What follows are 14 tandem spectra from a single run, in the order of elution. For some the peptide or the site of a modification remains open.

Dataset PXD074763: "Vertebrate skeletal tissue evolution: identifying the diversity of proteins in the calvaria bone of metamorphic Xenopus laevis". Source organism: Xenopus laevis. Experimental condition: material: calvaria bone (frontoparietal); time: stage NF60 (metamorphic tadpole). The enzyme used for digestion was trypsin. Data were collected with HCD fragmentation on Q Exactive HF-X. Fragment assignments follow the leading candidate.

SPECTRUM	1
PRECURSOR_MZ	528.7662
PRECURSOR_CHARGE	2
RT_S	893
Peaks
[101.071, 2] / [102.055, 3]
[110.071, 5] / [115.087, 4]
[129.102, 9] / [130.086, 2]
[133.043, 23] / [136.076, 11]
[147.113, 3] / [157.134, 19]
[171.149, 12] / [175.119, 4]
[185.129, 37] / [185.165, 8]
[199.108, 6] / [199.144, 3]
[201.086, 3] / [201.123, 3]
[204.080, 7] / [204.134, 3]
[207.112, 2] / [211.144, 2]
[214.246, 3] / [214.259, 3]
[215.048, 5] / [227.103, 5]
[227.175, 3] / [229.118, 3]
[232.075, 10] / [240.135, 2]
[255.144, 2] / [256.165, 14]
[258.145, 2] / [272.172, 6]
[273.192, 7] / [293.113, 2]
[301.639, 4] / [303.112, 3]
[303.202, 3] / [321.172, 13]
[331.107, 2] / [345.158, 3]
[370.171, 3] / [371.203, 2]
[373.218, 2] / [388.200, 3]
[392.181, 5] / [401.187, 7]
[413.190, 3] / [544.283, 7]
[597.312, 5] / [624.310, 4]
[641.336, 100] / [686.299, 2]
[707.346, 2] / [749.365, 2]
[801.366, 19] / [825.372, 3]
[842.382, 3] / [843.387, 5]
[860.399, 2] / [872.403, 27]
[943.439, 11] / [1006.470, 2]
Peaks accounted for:
175.12  y1 +R
272.17  y2 +P
373.22  y3 +T
544.28  y5 +GN
641.34  y6 +P
321.17  y6 2+
801.37  y7 +C(cam)
401.19  y7 2+
872.40  y8 +A
943.44  y9 +A
185.13  b2 +LA
256.17  b3 +A
255.14  y2-NH3
624.31  y6-NH3
392.18  y7-H2O 2+
157.13  a2
199.11  internal-TP
204.08  internal-AC(cam)-CO
232.08  internal-AC(cam)
303.11  internal-AAC(cam)
370.17  internal-PGNT
133.04  imm C(cam)
Assignment: LAAC(cam)PGNTPR (99%)
Intensity explained: 68%
Neutral mass: 1055.518 Da
Stretches of unproven order: G6-N7

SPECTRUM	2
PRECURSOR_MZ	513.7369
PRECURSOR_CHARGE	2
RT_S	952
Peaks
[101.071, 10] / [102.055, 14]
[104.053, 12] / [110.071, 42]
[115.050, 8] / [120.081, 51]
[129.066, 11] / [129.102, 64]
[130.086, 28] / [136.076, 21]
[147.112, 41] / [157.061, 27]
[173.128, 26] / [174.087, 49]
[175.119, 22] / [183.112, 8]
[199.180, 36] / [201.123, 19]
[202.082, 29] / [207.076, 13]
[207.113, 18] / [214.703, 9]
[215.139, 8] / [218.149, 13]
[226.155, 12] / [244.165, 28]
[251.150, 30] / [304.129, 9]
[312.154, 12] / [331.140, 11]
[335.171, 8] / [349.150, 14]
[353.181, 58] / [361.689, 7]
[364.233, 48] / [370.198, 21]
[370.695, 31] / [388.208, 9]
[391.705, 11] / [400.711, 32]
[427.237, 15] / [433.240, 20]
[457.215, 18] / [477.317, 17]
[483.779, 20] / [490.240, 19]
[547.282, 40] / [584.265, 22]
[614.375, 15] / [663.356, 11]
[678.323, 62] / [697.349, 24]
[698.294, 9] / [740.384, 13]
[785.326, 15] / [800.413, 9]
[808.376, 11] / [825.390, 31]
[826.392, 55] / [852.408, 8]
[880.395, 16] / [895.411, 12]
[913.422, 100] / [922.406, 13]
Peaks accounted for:
147.11  y1 +K
218.15  y2 +A
433.24  y4 +SQ
547.28  y5 +N
678.32  y6 +M
825.39  y7 +F
202.08  b2 +NS
349.15  b3 +F
129.10  y1-H2O
130.09  y1-NH3
201.12  y2-NH3
331.14  b3-H2O
174.09  a2
101.07  imm Q
104.05  imm M
120.08  imm F
Assignment: NSFMNSQAK (99%)
Intensity explained: 33%
Neutral mass: 1025.459 Da
Stretches of unproven order: N1-S2, S6-Q7

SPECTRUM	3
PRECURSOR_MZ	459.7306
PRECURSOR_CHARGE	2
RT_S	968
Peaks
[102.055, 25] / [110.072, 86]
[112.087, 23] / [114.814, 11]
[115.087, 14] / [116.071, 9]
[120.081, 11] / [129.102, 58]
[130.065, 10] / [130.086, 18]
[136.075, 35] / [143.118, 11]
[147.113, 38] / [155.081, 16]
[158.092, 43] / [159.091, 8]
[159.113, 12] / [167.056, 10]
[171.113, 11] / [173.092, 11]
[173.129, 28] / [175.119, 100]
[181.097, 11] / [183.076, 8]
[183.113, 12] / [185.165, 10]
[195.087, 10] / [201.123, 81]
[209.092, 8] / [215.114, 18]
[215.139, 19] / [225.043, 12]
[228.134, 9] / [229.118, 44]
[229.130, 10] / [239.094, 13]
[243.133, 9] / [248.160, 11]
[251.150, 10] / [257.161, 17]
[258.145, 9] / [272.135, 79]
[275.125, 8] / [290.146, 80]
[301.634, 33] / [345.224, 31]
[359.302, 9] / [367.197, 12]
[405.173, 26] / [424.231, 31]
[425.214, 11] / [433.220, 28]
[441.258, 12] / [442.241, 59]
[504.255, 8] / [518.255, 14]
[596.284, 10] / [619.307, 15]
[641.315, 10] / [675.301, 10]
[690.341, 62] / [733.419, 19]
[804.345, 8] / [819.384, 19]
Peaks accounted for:
175.12  y1 +R
290.15  y2 +D
405.17  y3 +N(deam)
518.26  y4 +L
619.31  y5 +T
690.34  y6 +A
819.38  y7 +E
229.12  b2 +VE
158.09  y1-NH3
272.14  y2-H2O
201.12  a2
102.06  imm E
112.09  imm R-NH3
Assignment: VEATLN(deam)DR (99%)
Intensity explained: 41%
Neutral mass: 917.447 Da
Stretches of unproven order: none

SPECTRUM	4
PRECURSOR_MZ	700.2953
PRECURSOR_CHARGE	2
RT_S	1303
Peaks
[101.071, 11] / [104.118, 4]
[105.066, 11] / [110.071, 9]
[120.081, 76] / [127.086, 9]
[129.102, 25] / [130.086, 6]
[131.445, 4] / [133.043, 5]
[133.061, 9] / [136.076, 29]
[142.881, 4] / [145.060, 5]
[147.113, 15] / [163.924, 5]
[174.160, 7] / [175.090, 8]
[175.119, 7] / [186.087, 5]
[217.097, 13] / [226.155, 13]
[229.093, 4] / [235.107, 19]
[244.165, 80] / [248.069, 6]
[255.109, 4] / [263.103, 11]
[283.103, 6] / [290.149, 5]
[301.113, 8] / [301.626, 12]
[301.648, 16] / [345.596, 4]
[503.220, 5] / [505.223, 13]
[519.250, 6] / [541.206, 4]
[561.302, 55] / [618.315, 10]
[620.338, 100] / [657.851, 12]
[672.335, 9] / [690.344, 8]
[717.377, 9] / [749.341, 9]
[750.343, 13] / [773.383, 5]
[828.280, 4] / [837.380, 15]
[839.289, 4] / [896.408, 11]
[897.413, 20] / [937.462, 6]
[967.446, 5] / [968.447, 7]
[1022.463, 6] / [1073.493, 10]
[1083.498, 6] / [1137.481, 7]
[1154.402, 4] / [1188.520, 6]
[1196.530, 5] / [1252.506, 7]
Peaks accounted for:
147.11  y1 +K
244.17  y2 +P
561.30  y5 +PGY
690.34  y6 +E
837.38  y7 +M(ox)
1022.46  y9 +GQ
1137.48  y10 +N(deam)
1252.51  y11 +D
263.10  b2 +FD
839.29  b7
129.10  y1-H2O
130.09  y1-NH3
226.16  y2-H2O
672.34  y6-H2O
773.38  y7-CH4SO
503.22  y9-NH3 2+
1073.49  y10-CH4SO
1188.52  y11-CH4SO
235.11  a2
186.09  internal-GQ
301.11  internal-N(deam)GQ
101.07  imm Q
120.08  imm F
136.08  imm Y
Assignment: FDN(deam)GQM(ox)EPGYPK (99%)
Intensity explained: 52%
Neutral mass: 1398.576 Da
Stretches of unproven order: G4-Q5, P8-Y10

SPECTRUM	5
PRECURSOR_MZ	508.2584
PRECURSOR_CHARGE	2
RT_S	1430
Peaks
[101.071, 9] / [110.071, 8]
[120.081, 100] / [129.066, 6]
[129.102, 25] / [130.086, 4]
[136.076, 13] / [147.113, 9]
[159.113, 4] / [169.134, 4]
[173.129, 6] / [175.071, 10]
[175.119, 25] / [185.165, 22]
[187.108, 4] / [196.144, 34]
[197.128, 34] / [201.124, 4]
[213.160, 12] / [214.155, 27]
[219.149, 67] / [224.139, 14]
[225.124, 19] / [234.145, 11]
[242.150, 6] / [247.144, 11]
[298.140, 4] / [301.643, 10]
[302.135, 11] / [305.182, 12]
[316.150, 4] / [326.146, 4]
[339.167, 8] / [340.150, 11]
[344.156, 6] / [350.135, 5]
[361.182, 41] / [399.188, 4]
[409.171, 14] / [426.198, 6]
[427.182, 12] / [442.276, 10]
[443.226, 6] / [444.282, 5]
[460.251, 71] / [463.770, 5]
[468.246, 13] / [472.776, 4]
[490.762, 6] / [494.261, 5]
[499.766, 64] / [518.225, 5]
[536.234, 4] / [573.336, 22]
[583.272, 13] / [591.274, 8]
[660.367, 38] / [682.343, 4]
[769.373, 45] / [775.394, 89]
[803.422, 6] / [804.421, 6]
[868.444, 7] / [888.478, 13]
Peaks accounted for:
147.11  y1 +K
234.15  y2 +S
305.18  y3 +A
468.25  y4 +Y
583.27  y5 +D
682.34  y6 +V
769.37  y7 +S
868.44  y8 +V
247.14  b2 +FV
129.10  y1-H2O
130.09  y1-NH3
219.15  a2
302.14  internal-SVD
350.14  internal-DYA
120.08  imm F
136.08  imm Y
Assignment: FVSVDYASK (99%)
Intensity explained: 32%
Neutral mass: 1014.502 Da
Stretches of unproven order: none

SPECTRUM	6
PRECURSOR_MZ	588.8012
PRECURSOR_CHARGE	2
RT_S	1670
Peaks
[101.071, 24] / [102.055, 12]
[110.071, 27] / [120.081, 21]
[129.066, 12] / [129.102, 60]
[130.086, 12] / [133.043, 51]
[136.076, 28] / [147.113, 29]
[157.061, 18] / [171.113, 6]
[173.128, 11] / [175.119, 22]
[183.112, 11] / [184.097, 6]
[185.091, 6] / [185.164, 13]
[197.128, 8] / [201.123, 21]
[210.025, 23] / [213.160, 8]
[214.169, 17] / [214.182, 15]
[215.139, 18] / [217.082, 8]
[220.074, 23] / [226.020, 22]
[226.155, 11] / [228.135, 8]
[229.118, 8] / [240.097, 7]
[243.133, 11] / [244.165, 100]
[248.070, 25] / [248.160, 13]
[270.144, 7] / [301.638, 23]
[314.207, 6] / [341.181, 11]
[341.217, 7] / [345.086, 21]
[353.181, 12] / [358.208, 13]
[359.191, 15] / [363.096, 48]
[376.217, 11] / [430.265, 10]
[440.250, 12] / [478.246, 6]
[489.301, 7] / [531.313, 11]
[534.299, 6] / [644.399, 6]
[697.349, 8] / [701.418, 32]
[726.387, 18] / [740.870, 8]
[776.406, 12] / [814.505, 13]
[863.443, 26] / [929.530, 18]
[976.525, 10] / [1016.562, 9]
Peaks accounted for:
147.11  y1 +K
244.17  y2 +P
430.27  y4 +SV
531.31  y5 +T
644.40  y6 +L
701.42  y7 +G
814.51  y8 +L
929.53  y9 +D
1016.56  y10 +S
248.07  b2 +C(cam)S
363.10  b3 +D
129.10  y1-H2O
130.09  y1-NH3
226.16  y2-H2O
345.09  b3-H2O
133.04  a1
220.07  a2
359.19  internal-GLTS
Assignment: C(cam)SDLGLTSVPK (99%)
Intensity explained: 45%
Neutral mass: 1175.588 Da
Stretches of unproven order: S8-V9

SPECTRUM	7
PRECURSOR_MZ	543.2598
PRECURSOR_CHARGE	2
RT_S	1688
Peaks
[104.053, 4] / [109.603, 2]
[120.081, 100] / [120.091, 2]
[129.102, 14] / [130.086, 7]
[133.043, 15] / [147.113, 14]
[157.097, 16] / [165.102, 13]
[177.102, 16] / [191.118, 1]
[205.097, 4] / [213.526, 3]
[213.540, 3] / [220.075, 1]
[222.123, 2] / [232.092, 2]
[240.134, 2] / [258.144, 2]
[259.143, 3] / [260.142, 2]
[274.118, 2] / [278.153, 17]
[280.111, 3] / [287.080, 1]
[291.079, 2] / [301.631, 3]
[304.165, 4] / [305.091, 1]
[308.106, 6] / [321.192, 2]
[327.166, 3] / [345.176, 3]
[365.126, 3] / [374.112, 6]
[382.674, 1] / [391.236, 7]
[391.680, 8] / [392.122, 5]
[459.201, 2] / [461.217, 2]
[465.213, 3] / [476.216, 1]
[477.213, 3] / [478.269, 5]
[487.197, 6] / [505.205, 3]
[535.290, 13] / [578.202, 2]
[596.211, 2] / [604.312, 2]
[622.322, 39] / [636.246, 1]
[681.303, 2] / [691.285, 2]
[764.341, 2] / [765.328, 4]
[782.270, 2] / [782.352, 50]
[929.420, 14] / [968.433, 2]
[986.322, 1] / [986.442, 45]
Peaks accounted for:
147.11  y1 +K
278.15  y2 +M
391.24  y3 +I
478.27  y4 +S
535.29  y5 +G
622.32  y6 +S
782.35  y7 +C(cam)
391.68  y7 2+
929.42  y8 +F
465.21  y8 2+
986.44  y9 +G
157.10  b2 +VG
304.17  b3 +F
130.09  y1-NH3
260.14  y2-H2O
259.14  y5-H2O 2+
604.31  y6-H2O
764.34  y7-H2O
765.33  y7-NH3
382.67  y7-H2O 2+
968.43  y9-H2O
129.10  a2
177.10  internal-GF-CO
205.10  internal-GF
232.09  internal-SGS
240.13  internal-GSI-H2O
258.14  internal-GSI
280.11  internal-FC(cam)-CO
287.08  internal-C(cam)SG-H2O
305.09  internal-C(cam)SG
308.11  internal-FC(cam)
345.18  internal-SGSI
365.13  internal-GFC(cam)
392.12  internal-C(cam)SGS
104.05  imm M
120.08  imm F
133.04  imm C(cam)
Assignment: VGFC(cam)SGSIMK (99%)
Intensity explained: 86%
Neutral mass: 1084.505 Da
Stretches of unproven order: none

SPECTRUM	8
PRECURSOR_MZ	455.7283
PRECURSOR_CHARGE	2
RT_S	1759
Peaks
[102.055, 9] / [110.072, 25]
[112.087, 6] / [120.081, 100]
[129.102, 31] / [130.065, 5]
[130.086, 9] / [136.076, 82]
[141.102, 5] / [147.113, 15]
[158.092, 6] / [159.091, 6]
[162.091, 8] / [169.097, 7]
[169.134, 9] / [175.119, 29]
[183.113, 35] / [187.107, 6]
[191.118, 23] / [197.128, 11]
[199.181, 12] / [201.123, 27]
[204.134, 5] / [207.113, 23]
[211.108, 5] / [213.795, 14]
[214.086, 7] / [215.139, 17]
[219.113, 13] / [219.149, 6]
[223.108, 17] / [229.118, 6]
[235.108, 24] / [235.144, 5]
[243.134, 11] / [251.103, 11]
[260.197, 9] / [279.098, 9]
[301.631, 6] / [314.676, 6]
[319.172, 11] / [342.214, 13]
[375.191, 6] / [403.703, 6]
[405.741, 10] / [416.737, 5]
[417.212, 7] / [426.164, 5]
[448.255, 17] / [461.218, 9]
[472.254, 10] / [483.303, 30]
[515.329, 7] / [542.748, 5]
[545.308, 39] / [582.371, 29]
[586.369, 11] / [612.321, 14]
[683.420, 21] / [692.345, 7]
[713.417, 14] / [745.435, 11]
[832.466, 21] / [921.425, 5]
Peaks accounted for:
147.11  y1 +K
204.13  y2 +G
448.26  y4 +PF
545.31  y5 +P
692.35  y6 +M(ox)
219.11  b2 +AF
129.10  y1-H2O
130.09  y1-NH3
187.11  y2-NH3
191.12  a2
120.08  imm F
Assignment: AFM(ox)PPFGK (85%); or another sequence or form (15%)
Intensity explained: 27%
Neutral mass: 909.442 Da
Stretches of unproven order: A1-F2, P5-F6

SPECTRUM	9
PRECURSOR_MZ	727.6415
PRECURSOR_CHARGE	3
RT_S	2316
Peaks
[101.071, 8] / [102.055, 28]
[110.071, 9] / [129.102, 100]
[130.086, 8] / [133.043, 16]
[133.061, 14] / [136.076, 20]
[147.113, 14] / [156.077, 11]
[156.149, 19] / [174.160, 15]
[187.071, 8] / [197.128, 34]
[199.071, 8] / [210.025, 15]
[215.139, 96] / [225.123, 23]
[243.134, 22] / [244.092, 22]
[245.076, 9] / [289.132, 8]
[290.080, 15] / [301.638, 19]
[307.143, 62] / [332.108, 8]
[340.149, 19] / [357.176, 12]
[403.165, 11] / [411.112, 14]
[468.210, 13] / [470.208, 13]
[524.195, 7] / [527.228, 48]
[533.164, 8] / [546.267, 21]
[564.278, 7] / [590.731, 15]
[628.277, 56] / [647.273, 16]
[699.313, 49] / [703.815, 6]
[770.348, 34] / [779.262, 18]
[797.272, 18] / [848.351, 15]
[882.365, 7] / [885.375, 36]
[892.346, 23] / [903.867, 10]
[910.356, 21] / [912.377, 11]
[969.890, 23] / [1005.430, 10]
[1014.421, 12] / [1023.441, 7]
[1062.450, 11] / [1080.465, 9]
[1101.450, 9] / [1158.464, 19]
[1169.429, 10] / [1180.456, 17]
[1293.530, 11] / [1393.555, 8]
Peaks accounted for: none made
Assignment: no peptide assigned
Neutral mass: 2179.903 Da

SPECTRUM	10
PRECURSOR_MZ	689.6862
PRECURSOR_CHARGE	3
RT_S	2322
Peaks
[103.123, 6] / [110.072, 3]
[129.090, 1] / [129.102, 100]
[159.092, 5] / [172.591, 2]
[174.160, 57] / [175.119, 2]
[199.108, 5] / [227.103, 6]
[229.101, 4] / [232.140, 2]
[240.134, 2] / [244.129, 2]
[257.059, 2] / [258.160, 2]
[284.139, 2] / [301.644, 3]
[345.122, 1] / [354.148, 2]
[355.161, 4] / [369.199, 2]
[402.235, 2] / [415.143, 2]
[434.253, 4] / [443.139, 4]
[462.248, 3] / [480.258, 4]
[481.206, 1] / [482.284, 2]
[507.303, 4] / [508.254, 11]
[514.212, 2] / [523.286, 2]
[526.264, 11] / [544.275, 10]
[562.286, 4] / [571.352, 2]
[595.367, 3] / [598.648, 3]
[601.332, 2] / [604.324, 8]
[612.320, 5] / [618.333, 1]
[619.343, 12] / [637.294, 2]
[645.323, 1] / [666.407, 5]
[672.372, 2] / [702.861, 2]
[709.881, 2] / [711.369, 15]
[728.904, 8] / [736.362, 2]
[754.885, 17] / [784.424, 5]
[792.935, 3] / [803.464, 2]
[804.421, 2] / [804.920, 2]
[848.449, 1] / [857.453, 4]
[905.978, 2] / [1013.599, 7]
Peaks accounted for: none made
Assignment: unassigned
Neutral mass: 2066.037 Da

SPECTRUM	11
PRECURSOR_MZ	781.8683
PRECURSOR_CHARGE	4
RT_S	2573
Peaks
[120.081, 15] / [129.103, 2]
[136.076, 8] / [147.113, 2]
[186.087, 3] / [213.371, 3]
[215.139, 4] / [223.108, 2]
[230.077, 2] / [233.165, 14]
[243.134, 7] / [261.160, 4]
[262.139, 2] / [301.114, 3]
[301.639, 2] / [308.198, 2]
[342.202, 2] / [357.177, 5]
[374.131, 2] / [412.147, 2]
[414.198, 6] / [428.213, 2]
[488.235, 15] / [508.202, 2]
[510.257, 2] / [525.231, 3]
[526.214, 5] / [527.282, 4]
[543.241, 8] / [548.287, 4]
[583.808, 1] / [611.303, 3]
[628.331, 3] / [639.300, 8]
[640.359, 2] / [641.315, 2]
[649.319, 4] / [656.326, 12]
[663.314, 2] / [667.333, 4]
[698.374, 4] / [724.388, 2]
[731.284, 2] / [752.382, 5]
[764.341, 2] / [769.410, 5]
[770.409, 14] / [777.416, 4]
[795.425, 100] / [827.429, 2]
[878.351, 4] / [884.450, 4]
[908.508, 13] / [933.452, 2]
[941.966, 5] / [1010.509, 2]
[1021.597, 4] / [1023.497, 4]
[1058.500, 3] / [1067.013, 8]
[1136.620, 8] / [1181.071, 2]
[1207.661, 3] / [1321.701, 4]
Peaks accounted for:
147.11  y1 +K
548.29  y5
663.31  y6 +D
1010.51  y9 +PLH
583.81  y10 2+ +R
770.41  y13 2+ +PYI
827.43  y14 2+ +N
884.45  y15 2+ +N
941.97  y16 2+ +D
1023.50  y17 2+ +Y
1067.01  y18 2+ +S
1181.07  y20 2+ +DI
261.16  b2 +FL
878.35  b8
129.10  y1-H2O
933.45  y16-NH3 2+
1058.50  y18-NH3 2+
233.17  a2
374.13  internal-GSND
120.08  imm F
136.08  imm Y
Assignment: FLGSNDEDISYDNNPYIRPLHDGC(cam)ALK isolated at M+1 (99%)
Intensity explained: 27%
Neutral mass: 3123.444 Da (M+1 peak)
Stretches of unproven order: F1-L2, G3-E7, P15-I17, P19-H21, G23-L26

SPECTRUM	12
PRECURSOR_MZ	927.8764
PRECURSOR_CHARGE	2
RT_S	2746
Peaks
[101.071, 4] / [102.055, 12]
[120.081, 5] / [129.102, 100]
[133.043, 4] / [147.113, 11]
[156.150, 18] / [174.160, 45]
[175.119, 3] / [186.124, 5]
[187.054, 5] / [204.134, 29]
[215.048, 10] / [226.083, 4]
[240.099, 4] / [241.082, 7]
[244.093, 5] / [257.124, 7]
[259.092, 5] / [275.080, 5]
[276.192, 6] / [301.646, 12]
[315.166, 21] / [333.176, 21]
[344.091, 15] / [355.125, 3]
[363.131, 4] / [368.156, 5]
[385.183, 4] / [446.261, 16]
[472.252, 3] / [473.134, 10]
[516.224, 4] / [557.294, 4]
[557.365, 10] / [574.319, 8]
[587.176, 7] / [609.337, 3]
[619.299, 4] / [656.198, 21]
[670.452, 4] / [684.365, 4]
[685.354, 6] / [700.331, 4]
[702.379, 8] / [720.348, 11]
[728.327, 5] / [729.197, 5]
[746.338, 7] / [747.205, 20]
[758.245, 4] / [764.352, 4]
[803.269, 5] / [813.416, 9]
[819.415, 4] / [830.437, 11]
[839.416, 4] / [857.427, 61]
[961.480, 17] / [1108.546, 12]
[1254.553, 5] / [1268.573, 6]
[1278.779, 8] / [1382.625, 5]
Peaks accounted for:
147.11  y1 +K
204.13  y2 +G
333.18  y3 +E
446.26  y4 +I
574.32  y5 +Q
702.38  y6 +Q
830.44  y7 +Q
961.48  y8 +M
1108.55  y9 +F
1268.57  y10 +C(cam)
1382.63  y11 +N
215.05  b2 +C(pyrocam)A
344.09  b3 +E
473.13  b4 +E
587.18  b5 +N
747.21  b6 +C(cam)
129.10  y1-H2O
186.12  y2-H2O
315.17  y3-H2O
557.29  y5-NH3
684.37  y6-H2O
685.35  y6-NH3
813.42  y7-NH3
729.20  b6-H2O
187.05  a2
385.18  internal-QQQ
516.22  internal-MQQQ
101.07  imm Q
102.06  imm E
120.08  imm F
133.04  imm C(cam)
Assignment: C(pyrocam)AEENC(cam)FMQQQIEGK (75%); or another sequence or form (25%)
Neutral mass: 1853.738 Da

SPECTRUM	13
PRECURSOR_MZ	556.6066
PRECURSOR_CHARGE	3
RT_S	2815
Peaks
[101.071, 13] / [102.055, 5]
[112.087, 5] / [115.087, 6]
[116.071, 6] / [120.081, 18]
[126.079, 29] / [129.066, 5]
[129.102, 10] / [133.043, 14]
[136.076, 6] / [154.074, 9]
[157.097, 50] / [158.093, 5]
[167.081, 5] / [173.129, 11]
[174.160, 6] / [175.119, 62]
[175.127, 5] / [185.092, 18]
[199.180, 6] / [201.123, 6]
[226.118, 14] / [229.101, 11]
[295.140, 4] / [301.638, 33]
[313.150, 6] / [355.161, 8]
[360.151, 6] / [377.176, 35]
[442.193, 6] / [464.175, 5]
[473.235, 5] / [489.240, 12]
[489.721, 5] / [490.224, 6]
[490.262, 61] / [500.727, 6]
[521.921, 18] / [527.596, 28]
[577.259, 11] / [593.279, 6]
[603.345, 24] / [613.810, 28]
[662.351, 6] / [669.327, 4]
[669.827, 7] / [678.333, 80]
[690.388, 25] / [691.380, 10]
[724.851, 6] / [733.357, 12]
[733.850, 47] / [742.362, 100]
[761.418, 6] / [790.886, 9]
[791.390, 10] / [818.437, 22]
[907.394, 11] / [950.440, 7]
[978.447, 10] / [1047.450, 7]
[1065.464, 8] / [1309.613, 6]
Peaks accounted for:
175.12  y1 +R
377.18  y3 +SD
490.26  y4 +L
603.35  y5 +L
761.42  y7 +AS
818.44  y8 +G
678.33  y12 2+
742.36  y13 2+ +Q
790.89  y14 2+ +P
527.60  y14 3+
185.09  b2 +SP
313.15  b3 +Q
464.18  b4 +E(na)
577.26  b5 +L
907.39  b8 +LC(cam)G
1065.46  b10 +AS
158.09  y1-NH3
360.15  y3-NH3
473.24  y4-NH3
669.33  y12-H2O 2+
669.83  y12-NH3 2+
733.36  y13-H2O 2+
733.85  y13-NH3 2+
167.08  b2-H2O
295.14  b3-H2O
1047.45  b10-H2O
157.10  a2
129.07  internal-GA
173.13  internal-SL-CO
201.12  internal-SL
226.12  internal-PQ
490.22  internal-PQE(na)L
101.07  imm Q
112.09  imm R-NH3
133.04  imm C(cam)
791.39  y14 2+ iso1
Assignment: SPQELLC(cam)GASLLSDR with a sodium ion in place of a proton (+21.982 Da) (unlocalised) (70%); or SPQELLC(cam)GASLISDR with a sodium ion in place of a proton (+21.982 Da); the site is not settled (20%)
Neutral mass: 1666.798 Da

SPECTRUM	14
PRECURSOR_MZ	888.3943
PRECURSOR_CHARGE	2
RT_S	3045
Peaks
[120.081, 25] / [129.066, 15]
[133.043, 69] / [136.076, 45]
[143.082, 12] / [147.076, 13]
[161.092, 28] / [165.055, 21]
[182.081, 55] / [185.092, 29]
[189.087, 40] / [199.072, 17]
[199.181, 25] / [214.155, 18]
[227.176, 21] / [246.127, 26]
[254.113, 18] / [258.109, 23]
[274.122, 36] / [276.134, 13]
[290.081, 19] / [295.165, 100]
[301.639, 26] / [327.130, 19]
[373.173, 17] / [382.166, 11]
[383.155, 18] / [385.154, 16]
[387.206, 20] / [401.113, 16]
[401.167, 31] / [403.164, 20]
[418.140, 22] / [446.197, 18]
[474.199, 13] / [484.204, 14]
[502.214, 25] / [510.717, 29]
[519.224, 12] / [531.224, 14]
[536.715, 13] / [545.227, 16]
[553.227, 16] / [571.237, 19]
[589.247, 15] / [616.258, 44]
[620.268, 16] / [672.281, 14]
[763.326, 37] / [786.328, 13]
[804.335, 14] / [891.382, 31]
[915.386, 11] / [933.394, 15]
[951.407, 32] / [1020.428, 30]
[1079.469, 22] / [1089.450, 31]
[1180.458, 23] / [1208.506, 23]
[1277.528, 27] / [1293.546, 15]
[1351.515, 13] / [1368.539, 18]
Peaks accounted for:
182.08  y1 +Y
295.17  y2 +L
189.09  b2 +ST
373.17  b4 +PS
589.25  b6 +SE
804.34  b8 +TN
951.41  b9 +F
1079.47  b10 +Q
1208.51  b11 +E
1368.54  b12 +C(cam)
571.24  b6-H2O
672.28  b7-H2O
786.33  b8-H2O
933.39  b9-H2O
1351.52  b12-NH3
161.09  a2
385.15  internal-EC(cam)L-H2O
387.21  internal-C(cam)LL
401.17  internal-PSSE
403.16  internal-EC(cam)L
418.14  internal-QEC(cam)
502.21  internal-PSSET
519.22  internal-NFQE
531.22  internal-QEC(cam)L
616.26  internal-PSSETN
120.08  imm F
133.04  imm C(cam)
136.08  imm Y
Assignment: STPSSETNFQEC(cam)LLY (98%)
Intensity explained: 51%
Neutral mass: 1774.774 Da
Stretches of unproven order: S1-T2, P3-S4, S5-E6, T7-N8